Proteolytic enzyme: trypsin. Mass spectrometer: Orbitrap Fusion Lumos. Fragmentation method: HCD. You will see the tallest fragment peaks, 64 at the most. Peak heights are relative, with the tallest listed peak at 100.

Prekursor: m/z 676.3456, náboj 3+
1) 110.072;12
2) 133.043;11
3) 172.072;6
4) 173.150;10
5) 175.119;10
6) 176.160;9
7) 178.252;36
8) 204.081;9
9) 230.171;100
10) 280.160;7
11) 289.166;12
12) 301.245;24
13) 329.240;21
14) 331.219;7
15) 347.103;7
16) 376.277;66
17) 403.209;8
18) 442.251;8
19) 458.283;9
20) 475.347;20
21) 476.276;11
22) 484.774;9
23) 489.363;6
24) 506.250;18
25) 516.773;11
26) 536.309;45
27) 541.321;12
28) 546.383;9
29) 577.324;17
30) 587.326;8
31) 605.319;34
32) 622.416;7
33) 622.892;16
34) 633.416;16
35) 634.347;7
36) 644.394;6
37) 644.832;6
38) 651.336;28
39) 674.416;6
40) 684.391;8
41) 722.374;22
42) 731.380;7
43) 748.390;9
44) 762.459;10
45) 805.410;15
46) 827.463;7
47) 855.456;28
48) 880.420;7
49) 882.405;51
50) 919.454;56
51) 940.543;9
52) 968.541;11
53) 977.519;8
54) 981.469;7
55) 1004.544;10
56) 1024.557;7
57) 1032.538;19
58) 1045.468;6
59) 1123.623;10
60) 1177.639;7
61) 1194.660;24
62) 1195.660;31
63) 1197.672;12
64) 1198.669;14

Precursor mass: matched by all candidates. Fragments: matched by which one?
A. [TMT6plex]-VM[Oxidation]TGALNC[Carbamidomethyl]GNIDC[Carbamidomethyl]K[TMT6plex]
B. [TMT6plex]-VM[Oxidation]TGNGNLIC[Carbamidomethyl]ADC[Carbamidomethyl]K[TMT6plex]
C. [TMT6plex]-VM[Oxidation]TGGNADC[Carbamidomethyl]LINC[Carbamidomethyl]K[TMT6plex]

Answer: B, [TMT6plex]-VM[Oxidation]TGNGNLIC[Carbamidomethyl]ADC[Carbamidomethyl]K[TMT6plex]. Looking at matched b and y ions, we get 7 for A, 13 for B and 7 for C.

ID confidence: 99%
Fragment annotation:
immonium C(cam) 133.04
cleaved tag 230.17
a1 301.25
b1 329.24
int(C[Carbamidomethyl]AD) 347.10
y1 376.28
b2 476.28
y2 536.31
b3 577.32
b4 634.35
y3 651.34
b5-CH4SO 684.39
y4 722.37
b5 748.39
b6 805.41
b7-CH4SO 855.46
y5 882.41
b7 919.45
b8-CH4SO 968.54
a8 1004.54
b8 1032.54